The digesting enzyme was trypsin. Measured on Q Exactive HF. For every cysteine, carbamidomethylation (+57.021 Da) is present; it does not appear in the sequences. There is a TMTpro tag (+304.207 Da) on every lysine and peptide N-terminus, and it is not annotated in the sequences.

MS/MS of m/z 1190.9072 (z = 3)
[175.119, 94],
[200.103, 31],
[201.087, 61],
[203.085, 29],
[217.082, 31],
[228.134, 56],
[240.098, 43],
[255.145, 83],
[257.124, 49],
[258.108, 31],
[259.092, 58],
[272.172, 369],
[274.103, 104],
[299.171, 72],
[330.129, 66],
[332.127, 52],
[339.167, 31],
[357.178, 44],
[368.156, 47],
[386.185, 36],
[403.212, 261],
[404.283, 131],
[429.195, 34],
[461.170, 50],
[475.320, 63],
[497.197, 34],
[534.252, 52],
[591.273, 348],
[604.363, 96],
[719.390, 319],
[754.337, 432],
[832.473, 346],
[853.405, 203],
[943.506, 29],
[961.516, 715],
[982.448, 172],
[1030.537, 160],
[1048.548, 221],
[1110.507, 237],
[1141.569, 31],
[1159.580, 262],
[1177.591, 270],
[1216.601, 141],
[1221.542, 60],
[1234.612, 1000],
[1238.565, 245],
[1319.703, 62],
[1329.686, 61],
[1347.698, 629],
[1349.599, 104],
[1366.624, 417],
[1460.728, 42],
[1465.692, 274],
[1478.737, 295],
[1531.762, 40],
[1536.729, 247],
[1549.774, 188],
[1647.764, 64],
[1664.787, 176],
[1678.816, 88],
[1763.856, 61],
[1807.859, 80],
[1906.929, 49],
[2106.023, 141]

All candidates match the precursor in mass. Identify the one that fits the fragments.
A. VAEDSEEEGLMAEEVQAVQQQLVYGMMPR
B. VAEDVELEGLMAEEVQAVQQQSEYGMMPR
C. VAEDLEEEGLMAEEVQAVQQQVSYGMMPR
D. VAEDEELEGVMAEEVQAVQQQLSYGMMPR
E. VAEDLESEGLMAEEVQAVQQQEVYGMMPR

(E)
Compare the matched b and y ions: 11 for A, 10 for B, 12 for C, 10 for D and 31 for E.

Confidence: very strong, 99%
Peak labels: 175.119 (y1), 272.172 (y2), 403.212 (y3), 534.252 (y4), 591.273 (y5), 754.337 (y6), 853.405 (y7), 982.448 (y8), 1110.507 (y9), 1238.565 (y10), 1366.624 (y11), 1465.692 (y12), 1536.729 (y13), 1664.787 (y14), 1763.856 (y15), 404.283 (b1), 475.320 (b2), 604.363 (b3), 719.390 (b4), 832.473 (b5), 961.516 (b6), 1048.548 (b7), 1177.591 (b8), 1234.612 (b9), 1347.698 (b10), 1478.737 (b11), 1549.774 (b12), 1678.816 (b13), 1807.859 (b14), 1906.929 (b15), 2106.023 (b17), 255.145 (y2-NH3), 386.185 (y3-NH3), 1221.542 (y10-NH3), 1349.599 (y11-NH3), 1647.764 (y14-NH3), 943.506 (b6-H2O), 1030.537 (b7-H2O), 1159.580 (b8-H2O), 1216.601 (b9-H2O), 1329.686 (b10-H2O), 1460.728 (b11-H2O), 1531.762 (b12-H2O), 1319.703 (a10), 200.103 (QA internal), 201.087 (AE internal), 203.085 (MA internal), 217.082 (ES internal), 228.134 (VQ internal), 240.098 (QE-H2O internal), 257.124 (QQ internal), 258.108 (QE internal), 259.092 (EE internal), 274.103 (SEG internal), 299.171 (VQA internal), 330.129 (AEE internal), 332.127 (MAE internal), 339.167 (EVQ-H2O internal), 357.178 (EVQ internal), 429.195 (AEDL internal), 461.170 (MAEE internal)